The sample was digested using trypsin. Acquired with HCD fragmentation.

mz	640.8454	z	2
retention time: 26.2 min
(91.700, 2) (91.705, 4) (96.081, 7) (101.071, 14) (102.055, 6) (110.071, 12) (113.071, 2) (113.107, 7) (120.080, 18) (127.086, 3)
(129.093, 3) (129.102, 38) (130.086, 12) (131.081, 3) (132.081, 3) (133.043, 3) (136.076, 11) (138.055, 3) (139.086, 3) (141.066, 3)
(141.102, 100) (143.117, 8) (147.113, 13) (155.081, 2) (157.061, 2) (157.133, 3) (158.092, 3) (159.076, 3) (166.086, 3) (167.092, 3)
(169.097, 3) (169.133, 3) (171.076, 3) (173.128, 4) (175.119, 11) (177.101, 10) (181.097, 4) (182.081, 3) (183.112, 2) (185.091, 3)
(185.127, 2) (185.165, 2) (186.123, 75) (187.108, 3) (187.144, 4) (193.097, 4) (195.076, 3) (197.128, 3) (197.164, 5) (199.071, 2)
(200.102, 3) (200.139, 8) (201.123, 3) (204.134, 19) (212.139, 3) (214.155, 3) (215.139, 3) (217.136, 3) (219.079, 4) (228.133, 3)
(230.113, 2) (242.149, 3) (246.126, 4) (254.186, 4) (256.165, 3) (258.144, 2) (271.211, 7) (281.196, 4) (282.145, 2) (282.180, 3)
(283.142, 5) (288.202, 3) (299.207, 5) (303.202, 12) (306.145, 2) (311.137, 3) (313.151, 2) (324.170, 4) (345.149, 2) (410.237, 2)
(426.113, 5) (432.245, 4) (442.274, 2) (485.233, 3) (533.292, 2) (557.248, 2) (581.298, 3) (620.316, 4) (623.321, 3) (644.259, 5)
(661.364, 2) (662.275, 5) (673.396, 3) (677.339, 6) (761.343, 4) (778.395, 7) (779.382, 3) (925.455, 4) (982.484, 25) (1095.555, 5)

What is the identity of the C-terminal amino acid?
K = lysine.

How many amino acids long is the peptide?
12 residues.

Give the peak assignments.
y1 +K = 147.113; y2 +G = 204.134; y3 +V = 303.202; y4 +E = 432.245; y5 +T = 533.292; y7 +GS = 677.339; y8 +T = 778.395; y9 +F = 925.455; y10 +G = 982.484; y11 +I = 1095.555; b1 +[Carbamidomethyl]-K = 186.123; b2 +I = 299.207; b6 = 661.364; y1-H2O = 129.102; y1-NH3 = 130.086; y2-NH3 = 187.108; b2-H2O = 281.196; b2-NH3 = 282.180; a2 = 271.211; internal GFT = 306.145; imm(E) = 102.055; imm(F) = 120.080

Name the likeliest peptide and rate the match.
[Carbamidomethyl]-KIGFTGSTEVGK
Confidence: probable, 90%
Lower-ranked matches: none in contention